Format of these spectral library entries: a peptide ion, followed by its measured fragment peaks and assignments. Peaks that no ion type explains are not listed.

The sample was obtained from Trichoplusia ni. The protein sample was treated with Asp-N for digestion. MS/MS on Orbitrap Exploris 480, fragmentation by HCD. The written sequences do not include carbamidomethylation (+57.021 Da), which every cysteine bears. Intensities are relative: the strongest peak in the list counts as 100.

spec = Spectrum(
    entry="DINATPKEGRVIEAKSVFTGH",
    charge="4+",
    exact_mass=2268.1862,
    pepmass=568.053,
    peaks={201.123: (100, "a2"), 156.077: (28, "y1"), 681.034: (19, "y19+++"), 585.659: (18, "y16+++"), 877.976: (17, "y16++"), 619.338: (15, "y17+++"), 461.215: (15, "y4"), 213.098: (14, "y2"), 186.088: (12, "NA internal"), 647.317: (11, "y6"), 229.119: (9, "b2"), 343.161: (8, "b3"), 314.146: (7, "y3"), 765.907: (7, "y14++ isotope"), 560.284: (7, "y5"), 158.093: (6, "NA-CO internal"), 700.886: (5, "y13++"), 765.408: (5, "y14++"), 280.646: (4, "y5++"), 120.081: (4, "F immonium")}
)
Match probability: 0.99

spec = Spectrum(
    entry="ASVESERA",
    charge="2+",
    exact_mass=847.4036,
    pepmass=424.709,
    peaks={591.273: (100, "y5"), 690.342: (49, "y6"), 462.229: (41, "y4"), 131.082: (23, "a2"), 240.135: (17, "b3-H2O"), 573.265: (16, "y5-H2O"), 777.370: (14, "y7"), 159.077: (14, "b2")}
)
Match probability: 0.99

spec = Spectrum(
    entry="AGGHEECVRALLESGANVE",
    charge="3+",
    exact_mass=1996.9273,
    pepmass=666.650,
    peaks={783.872: (100, "b15++"), 774.866: (87, "b15-H2O++"), 876.410: (86, "b17++"), 711.845: (84, "b13++"), 819.389: (78, "b16++"), 148.061: (75, "y1"), 590.781: (66, "b11++"), 647.323: (63, "b12++"), 323.146: (39, "b4"), 755.360: (38, "b14++"), 247.129: (36, "y2"), 534.237: (26, "b10++"), 452.189: (26, "b5"), 130.050: (23, "y1-H2O"), 867.908: (22, "b17-H2O++ isotope"), 295.151: (21, "a4"), 746.355: (20, "b14-H2O++"), 186.124: (19, "NV-CO internal"), 1293.642: (16, "b12"), 214.119: (13, "NV internal"), 129.066: (12, "b2"), 867.410: (12, "b17-H2O++"), 1181.558: (12, "b11 isotope"), 810.387: (11, "b16-H2O++"), 498.721: (10, "b9++"), 243.109: (10, "GAN internal"), 216.098: (9, "SGA internal"), 1180.553: (9, "b11"), 330.141: (8, "SGAN internal"), 145.061: (8, "SG internal"), 229.119: (8, "y2-H2O"), 186.087: (8, "b3"), 581.234: (7, "b6")}
)
Match probability: 0.99

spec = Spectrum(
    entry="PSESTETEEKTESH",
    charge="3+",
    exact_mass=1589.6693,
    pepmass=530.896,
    peaks={156.077: (100, "y1"), 243.109: (53, "y2"), 157.097: (53, "a2"), 473.199: (48, "y4"), 960.423: (45, "y8"), 217.082: (43, "SE internal"), 639.279: (43, "y11++"), 185.092: (42, "b2"), 747.316: (39, "y13++"), 189.087: (37, "ST internal"), 859.379: (31, "y7"), 601.294: (27, "y5"), 730.337: (27, "y6"), 480.718: (20, "y8++"), 356.667: (20, "y6-H2O++"), 296.125: (19, "b3-H2O"), 231.098: (18, "TE internal"), 1089.477: (18, "y9"), 171.077: (17, "ST-H2O internal"), 203.103: (17, "TE-CO internal"), 694.794: (17, "y12-H2O++"), 314.135: (15, "b3"), 1277.552: (15, "y11"), 304.115: (15, "SES internal"), 703.802: (15, "y12++"), 225.099: (14, "y2-H2O"), 372.152: (13, "y3"), 841.371: (13, "y7-H2O"), 167.082: (12, "b2-H2O"), 536.233: (12, "y9-H2O++"), 595.761: (11, "y10++"), 1071.464: (11, "y9-H2O"), 301.151: (11, "y5++"), 401.168: (10, "b4"), 738.312: (10, "y13-H2O++"), 630.775: (9, "y11-H2O++ isotope"), 213.087: (8, "TE-H2O internal"), 286.104: (8, "SES-H2O internal"), 631.261: (8, "b6"), 714.295: (8, "b7-H2O"), 199.071: (8, "SE-H2O internal"), 712.329: (8, "y6-H2O"), 502.214: (8, "b5"), 484.203: (7, "b5-H2O"), 942.425: (7, "y8-H2O"), 630.277: (7, "y11-H2O++"), 583.286: (6, "y5-H2O")}
)
Match probability: 0.99

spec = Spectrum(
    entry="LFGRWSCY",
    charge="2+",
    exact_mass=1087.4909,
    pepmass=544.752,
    peaks={828.346: (100, "y6"), 975.415: (89, "y7"), 120.081: (86, "F immonium"), 233.165: (53, "a2"), 136.076: (41, "Y immonium"), 182.081: (17, "y1"), 342.112: (11, "y2"), 474.284: (9, "b4"), 879.429: (9, "a7"), 133.043: (9, "C(cam) immonium"), 248.071: (8, "SC internal"), 719.401: (8, "a6"), 907.425: (8, "b7"), 214.130: (7, "GR internal"), 747.394: (7, "b6"), 261.161: (7, "b2"), 324.102: (6, "y2-H2O"), 487.240: (4, "GRWS internal")}
)
Match probability: 0.99